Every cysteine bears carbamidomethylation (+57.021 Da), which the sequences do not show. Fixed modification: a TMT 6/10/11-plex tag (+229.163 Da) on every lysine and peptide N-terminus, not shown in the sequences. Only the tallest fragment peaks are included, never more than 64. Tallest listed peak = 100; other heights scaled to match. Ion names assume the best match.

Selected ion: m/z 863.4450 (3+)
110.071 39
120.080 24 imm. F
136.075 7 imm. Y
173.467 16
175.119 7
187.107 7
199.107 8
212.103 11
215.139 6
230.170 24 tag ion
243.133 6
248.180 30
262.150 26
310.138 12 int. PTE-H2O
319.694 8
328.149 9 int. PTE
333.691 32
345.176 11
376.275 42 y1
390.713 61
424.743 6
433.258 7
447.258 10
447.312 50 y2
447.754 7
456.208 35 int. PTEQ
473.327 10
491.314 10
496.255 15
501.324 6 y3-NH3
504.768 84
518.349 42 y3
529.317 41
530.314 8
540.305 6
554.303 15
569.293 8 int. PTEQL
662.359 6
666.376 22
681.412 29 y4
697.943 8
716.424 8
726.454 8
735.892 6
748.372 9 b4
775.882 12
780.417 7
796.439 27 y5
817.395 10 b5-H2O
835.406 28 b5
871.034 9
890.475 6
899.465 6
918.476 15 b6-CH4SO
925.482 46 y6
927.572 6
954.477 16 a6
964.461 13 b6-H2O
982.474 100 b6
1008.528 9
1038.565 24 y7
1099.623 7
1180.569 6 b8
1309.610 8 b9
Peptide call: LEEM[Oxidation]SFPTEQLIEDYAAK, 99%
Calculated monoisotopic mass: 2587.3133 Da
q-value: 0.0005
Species: Chaetomium thermophilum

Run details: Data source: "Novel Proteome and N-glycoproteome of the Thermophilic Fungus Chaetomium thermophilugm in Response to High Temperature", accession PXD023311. Organism(s): Thermochaetoides thermophila. Sample details: strain: CGMCC 3.17990; material: mycelium; medium: CCM medium; time: 3 days growth; temperature: 30, 50 and 55 °C mixed in one TMT set; fraction: 12. The digesting enzyme was trypsin. The instrument in this experiment was Q Exactive Plus; ions were fragmented by HCD.